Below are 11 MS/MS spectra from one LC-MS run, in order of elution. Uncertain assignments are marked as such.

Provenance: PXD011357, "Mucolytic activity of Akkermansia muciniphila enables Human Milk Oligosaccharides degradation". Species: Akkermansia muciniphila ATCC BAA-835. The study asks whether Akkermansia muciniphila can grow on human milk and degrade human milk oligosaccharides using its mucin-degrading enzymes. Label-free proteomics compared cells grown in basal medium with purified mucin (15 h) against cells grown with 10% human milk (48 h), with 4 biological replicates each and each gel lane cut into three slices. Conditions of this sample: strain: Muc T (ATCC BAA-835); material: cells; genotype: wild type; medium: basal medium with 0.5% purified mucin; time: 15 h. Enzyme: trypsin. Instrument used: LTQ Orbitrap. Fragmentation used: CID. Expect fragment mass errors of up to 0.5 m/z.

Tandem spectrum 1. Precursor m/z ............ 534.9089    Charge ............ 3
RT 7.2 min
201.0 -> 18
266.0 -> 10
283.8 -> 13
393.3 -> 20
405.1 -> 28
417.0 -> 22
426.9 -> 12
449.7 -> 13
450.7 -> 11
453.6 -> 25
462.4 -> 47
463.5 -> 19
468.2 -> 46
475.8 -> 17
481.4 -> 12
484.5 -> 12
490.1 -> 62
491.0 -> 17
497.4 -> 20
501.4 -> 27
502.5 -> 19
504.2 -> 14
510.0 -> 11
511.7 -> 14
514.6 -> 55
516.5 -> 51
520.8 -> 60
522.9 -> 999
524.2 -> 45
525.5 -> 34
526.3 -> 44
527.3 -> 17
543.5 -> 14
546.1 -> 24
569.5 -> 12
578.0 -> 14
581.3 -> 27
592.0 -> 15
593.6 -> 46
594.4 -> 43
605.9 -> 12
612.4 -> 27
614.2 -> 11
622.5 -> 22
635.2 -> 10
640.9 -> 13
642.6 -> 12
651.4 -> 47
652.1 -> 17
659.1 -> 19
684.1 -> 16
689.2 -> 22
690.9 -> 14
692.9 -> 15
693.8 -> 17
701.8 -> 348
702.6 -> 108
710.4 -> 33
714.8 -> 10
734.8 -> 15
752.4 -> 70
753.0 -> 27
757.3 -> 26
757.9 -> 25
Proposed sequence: VTTDGNDDNPRENR
Confidence in the match: almost certain, 99%
Share of listed intensity explained: 16%; Bonds covered: 3 of 13; Protein's organism: Akkermansia muciniphila; Order not shown by the fragments: D4-R14
Matched peaks:
y11^2	651.4
y12^2	701.8
y13^2	752.4

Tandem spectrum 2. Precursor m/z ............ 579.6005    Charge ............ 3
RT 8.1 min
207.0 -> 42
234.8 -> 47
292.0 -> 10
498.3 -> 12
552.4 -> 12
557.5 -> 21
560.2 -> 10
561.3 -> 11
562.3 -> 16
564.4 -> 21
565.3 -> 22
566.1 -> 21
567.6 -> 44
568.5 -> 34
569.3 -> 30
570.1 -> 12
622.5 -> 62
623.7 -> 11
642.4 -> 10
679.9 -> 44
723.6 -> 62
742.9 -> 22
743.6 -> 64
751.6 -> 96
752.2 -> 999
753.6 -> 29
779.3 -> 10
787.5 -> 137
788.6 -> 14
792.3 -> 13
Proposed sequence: YAGSDNGSAANRPEAEK
Confidence in the match: highly likely, 90%
Share of listed intensity explained: 22%; Bonds covered: 5 of 16; Protein's organism: Akkermansia muciniphila; Order not shown by the fragments: D5-N6, G7-K17
Matched peaks:
y11^2	565.3
y13^2	679.9
y14^2	723.6
y15^2	751.6
y16^2	787.5
y15-H2O^2	742.9
a2	207.0

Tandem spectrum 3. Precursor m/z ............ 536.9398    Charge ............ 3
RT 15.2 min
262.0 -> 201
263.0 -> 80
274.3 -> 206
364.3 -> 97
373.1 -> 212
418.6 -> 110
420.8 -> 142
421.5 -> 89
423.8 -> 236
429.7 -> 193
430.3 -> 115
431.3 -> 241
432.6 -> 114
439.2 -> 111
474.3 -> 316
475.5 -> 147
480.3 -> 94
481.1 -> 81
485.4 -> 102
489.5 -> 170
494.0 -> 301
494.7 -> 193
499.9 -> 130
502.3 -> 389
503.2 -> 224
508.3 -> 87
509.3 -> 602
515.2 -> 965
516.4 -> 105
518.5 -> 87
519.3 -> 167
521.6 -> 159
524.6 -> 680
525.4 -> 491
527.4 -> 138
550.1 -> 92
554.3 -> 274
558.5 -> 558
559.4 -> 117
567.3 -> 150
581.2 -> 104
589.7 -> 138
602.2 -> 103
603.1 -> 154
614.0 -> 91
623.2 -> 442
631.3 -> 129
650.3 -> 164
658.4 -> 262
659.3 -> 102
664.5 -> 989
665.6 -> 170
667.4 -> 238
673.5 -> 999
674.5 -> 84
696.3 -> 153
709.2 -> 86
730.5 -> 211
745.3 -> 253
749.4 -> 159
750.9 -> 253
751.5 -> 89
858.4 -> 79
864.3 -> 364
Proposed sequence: VADHNITINEAQQR
Confidence in the match: highly likely, 90%
Share of listed intensity explained: 16%; Bonds covered: 6 of 13; Protein's organism: Akkermansia muciniphila; Order not shown by the fragments: V1-I6, Q12-R14
Matched peaks:
y3	431.3
y4	502.3
y5	631.3
y6	745.3
y7	858.4
y7^2	429.7
b6	650.3
b8	864.3
b10^2	554.3
b11^2	589.7
y8^2 or y12^3	480.3

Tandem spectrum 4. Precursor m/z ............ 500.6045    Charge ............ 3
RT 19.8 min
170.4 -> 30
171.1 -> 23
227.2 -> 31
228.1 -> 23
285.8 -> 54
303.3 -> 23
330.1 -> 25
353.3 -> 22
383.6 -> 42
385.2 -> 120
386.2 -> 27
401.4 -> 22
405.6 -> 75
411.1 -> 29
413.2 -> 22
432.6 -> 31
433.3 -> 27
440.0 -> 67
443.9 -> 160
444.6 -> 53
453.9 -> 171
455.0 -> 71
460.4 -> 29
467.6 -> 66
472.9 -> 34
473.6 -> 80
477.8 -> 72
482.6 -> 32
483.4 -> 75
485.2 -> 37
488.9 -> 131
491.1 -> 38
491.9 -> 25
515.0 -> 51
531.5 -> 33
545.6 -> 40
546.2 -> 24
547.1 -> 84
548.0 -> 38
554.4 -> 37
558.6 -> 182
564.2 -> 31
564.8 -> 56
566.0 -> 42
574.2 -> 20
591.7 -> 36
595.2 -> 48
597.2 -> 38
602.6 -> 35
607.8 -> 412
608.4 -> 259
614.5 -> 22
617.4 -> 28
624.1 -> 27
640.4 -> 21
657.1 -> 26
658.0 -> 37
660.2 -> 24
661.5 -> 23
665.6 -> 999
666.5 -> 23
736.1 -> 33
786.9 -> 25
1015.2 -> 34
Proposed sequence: GLDPDVHIVHGNVK
Confidence in the match: highly likely, 85%
Not ruled out: another sequence or form, less likely, 15%
Share of listed intensity explained: 36%; Bonds covered: 4 of 13; Protein's organism: Akkermansia muciniphila; Order not shown by the fragments: G1-L2, P4-V6, H7-V9, H10-K14
Matched peaks:
y5	554.4
y11^2	607.8
y12^2	665.6
b6	597.2
y12^3 or y8-NH3^2	443.9

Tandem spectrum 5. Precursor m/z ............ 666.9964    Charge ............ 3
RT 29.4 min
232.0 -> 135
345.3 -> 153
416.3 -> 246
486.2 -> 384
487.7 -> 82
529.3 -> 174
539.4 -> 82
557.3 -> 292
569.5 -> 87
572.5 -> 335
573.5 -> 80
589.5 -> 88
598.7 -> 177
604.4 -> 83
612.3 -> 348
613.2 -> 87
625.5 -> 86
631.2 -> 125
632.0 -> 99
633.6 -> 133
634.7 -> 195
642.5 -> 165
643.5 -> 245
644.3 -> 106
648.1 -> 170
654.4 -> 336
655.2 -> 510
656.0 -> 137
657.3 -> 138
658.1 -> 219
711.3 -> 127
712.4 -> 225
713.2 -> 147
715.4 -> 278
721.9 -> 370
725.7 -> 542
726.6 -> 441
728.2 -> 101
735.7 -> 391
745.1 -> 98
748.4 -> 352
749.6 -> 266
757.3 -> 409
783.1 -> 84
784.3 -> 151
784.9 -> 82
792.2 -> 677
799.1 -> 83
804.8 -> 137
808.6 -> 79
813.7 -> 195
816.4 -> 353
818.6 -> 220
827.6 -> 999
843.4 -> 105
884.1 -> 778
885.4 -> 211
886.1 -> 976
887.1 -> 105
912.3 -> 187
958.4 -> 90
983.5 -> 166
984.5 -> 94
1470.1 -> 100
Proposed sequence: TGDVLADGPNTDQGELALGR
Confidence in the match: almost certain, 99%
Share of listed intensity explained: 40%; Bonds covered: 9 of 19; Protein's organism: Akkermansia muciniphila; Order not shown by the fragments: T1-L5, D7-T11, G14-E15, G19-R20
Matched peaks:
y2	232.0
y3	345.3
y4	416.3
y5	529.3
y7	715.4
y8	843.4
y9	958.4
y14^2	721.9
y15^2	757.3
b5	486.2
b6	557.3
b15^2	735.7
b16^2	792.2
b17^2	827.6
b18^2	884.1
b6-H2O	539.4
b7-H2O	654.4
b8-H2O	711.3
b9-H2O	808.6

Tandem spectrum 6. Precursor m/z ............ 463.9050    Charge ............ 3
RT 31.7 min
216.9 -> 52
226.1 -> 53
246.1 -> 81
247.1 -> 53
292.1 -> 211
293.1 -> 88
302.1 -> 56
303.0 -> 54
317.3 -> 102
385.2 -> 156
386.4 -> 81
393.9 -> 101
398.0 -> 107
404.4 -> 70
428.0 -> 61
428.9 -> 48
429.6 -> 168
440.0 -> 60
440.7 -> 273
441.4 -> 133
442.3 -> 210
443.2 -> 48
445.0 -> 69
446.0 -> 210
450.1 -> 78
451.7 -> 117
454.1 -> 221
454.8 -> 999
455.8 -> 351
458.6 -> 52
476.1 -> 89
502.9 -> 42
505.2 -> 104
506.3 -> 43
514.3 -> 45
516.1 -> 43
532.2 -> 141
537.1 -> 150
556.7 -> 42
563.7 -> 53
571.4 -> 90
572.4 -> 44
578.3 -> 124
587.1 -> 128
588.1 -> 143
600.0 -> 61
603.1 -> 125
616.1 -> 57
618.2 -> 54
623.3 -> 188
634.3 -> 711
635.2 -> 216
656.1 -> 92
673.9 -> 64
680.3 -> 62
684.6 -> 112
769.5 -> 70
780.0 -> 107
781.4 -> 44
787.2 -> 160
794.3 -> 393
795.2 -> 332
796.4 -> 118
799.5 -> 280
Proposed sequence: SEDLASAIAQSAAR
Confidence in the match: almost certain, 99%
Share of listed intensity explained: 15%; Bonds covered: 7 of 13; Protein's organism: Akkermansia muciniphila; Order not shown by the fragments: S1-E2, D3-L4, S6-I8, Q10-S11, A13-R14
Matched peaks:
y2	246.1
y5	532.2
y12^2	587.1
b2	216.9
b4	445.0
b5	516.1
b8	787.2
b9^2	429.6
b11^2	537.1
b8-H2O^2 or y8-H2O^2	385.2
b8^2 or y8^2	393.9
y6 or b6	603.1

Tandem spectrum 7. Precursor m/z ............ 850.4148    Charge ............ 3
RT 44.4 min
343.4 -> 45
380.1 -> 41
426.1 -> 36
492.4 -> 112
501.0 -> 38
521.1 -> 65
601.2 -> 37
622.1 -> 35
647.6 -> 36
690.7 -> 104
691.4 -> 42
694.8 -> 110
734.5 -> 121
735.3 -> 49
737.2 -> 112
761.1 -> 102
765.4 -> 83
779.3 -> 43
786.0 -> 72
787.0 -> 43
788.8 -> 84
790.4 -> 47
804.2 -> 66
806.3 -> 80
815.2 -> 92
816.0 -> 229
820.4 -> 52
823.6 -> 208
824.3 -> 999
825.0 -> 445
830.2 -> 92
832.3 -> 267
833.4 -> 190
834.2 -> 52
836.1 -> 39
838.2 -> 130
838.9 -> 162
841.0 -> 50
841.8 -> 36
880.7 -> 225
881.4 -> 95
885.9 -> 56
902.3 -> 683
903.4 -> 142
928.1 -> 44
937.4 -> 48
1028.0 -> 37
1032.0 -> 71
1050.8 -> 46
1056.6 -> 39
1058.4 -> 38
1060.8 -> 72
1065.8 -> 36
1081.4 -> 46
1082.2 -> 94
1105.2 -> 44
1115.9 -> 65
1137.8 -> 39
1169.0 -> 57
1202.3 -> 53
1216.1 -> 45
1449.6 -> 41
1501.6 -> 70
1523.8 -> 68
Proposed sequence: VFTAQELIPGLSM[Oxidation]YNGDTYSAQK
Confidence in the match: highly likely, 90%
Share of listed intensity explained: 36%; Bonds covered: 9 of 22; Protein's organism: Akkermansia muciniphila; Order not shown by the fragments: V1-E6, P9-G10, M13-Y14, G16-Q22
Matched peaks:
y9^2	492.4
y11^2	647.6
y12^2	690.7
y15^2	824.3
y16^2	880.7
y17^2	937.4
b8	902.3
b10	1056.6
b15^2	841.0
b22^2	1202.3
b8 iso1	903.4

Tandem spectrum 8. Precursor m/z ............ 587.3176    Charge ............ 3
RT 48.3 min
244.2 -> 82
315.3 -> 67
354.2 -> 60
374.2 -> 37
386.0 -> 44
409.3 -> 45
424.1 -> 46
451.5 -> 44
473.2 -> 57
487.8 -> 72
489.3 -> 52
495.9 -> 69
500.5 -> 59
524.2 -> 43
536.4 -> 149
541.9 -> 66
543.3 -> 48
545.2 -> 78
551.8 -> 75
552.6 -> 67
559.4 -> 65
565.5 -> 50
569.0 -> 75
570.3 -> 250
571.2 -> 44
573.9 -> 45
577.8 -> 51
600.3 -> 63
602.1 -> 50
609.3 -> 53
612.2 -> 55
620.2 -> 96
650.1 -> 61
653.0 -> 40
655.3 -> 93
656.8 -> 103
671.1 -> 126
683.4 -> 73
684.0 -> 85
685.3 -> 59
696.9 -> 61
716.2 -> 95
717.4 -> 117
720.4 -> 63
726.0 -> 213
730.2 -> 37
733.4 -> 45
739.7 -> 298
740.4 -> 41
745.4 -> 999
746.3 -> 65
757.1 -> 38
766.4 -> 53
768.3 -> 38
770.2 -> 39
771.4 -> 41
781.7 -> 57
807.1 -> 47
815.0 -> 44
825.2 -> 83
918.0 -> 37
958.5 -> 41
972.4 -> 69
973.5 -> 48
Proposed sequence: GATVTNELGFVQLPWK
Confidence in the match: almost certain, 99%
Share of listed intensity explained: 11%; Bonds covered: 3 of 15; Protein's organism: Akkermansia muciniphila; Order not shown by the fragments: G1-V4, T5-V11, L13-K16
Matched peaks:
y4	543.3
y5	671.1
y12^2	716.2
b7-H2O	655.3
b11-H2O^2	536.4
b13-H2O^2 or y11-H2O^2	656.8

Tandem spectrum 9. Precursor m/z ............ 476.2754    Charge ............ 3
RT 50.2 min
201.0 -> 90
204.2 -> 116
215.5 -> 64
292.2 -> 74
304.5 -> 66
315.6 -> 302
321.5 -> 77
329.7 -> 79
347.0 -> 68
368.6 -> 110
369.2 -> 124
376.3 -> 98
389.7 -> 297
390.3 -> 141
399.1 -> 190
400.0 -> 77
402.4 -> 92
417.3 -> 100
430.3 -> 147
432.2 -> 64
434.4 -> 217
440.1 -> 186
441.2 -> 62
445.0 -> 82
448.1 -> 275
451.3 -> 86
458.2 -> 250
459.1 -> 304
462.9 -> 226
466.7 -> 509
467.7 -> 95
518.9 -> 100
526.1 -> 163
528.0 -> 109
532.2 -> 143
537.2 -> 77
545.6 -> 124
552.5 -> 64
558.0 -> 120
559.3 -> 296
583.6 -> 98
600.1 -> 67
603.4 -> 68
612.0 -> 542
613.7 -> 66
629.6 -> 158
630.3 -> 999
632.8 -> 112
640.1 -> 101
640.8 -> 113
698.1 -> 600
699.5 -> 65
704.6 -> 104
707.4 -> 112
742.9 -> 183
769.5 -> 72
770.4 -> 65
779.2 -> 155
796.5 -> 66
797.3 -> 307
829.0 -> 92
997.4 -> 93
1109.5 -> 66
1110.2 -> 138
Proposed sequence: LEALVDGVAEILGK
Confidence in the match: almost certain, 99%
Share of listed intensity explained: 41%; Bonds covered: 7 of 13; Protein's organism: Akkermansia muciniphila; Order not shown by the fragments: L1-V5, D6-G7
Matched peaks:
y2	204.2
y4	430.3
y4^2	215.5
y5	559.3
y6	630.3
y6^2	315.6
y9^2	451.3
b5	526.1
b7	698.1
b8	797.3
b10	997.4
b12^2	612.0
b13^2	640.8
b8-H2O^2	390.3
b12-H2O^2	603.4
b8^2 or a4	399.1

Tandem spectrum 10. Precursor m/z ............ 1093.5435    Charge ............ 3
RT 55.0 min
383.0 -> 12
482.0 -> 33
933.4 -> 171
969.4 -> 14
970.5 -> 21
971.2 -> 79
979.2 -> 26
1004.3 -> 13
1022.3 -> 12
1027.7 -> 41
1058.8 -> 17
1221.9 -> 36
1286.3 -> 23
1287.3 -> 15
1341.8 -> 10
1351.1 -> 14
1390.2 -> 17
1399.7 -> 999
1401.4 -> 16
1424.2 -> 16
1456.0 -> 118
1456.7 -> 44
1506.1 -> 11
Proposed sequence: VVAVLPEEGM[Oxidation]DADALVEMAAALEQGSEHPVGK
Confidence in the match: about even, 55%
Not ruled out: VVAVLPEEGMDADALVEM[Oxidation]AAALEQGSEHPVGK, less likely, 5%; another sequence or form, about even, 40%
Too few site-determining ions to place the modification firmly.
Matched peaks, taking the likeliest candidate:
y24^2	1221.9
y25^2	1286.3
y28^2	1456.0
y28^3	971.2
y30^3	1027.7
b19^2	979.2
y18^2 or y27^3	933.4

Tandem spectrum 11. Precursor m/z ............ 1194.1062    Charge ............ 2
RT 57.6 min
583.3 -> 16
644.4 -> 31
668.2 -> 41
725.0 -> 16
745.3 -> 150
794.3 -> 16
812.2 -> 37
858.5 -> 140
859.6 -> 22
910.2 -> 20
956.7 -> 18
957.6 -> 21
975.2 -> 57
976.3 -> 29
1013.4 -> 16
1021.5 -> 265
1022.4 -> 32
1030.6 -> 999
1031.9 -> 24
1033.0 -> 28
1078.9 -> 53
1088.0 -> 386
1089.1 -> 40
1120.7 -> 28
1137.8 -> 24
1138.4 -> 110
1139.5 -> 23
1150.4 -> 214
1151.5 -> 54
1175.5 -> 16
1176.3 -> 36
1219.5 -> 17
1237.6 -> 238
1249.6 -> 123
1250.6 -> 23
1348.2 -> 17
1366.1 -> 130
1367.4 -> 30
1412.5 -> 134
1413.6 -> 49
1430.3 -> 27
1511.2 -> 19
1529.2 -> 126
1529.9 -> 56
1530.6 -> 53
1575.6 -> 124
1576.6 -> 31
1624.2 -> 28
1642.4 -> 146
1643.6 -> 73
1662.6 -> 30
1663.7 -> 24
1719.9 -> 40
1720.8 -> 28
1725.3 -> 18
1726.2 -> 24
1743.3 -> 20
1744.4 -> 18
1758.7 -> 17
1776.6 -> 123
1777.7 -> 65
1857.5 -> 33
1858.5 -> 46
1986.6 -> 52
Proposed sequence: VIDPWGGSYYVEYLTNELIR
Confidence in the match: almost certain, 99%
Share of listed intensity explained: 84%; Bonds covered: 15 of 19; Protein's organism: Akkermansia muciniphila; Order not shown by the fragments: V1-I2, P4-W5, L18-R20
Matched peaks:
y5	644.4
y6	745.3
y7	858.5
y8	1021.5
y9	1150.4
y10	1249.6
y11	1412.5
y12	1575.6
y13	1662.6
y14	1719.9
y15	1776.6
y17^2	1030.6
y18^2	1088.0
b6	668.2
b8	812.2
b9	975.2
b10	1138.4
b11	1237.6
b13	1529.2
b14	1642.4
b16	1857.5
b17	1986.6
y15-H2O	1758.7
b11-H2O	1219.5
y7 iso1	859.6
b9 iso1	976.3
y8 iso1	1022.4
b10 iso1	1139.5
y9 iso1	1151.5
y10 iso1	1250.6
y11 iso1	1413.6
y12 iso1	1576.6
b14 iso1	1643.6
y13 iso1	1663.7
y14 iso1	1720.8
y15 iso1	1777.7
b16 iso1	1858.5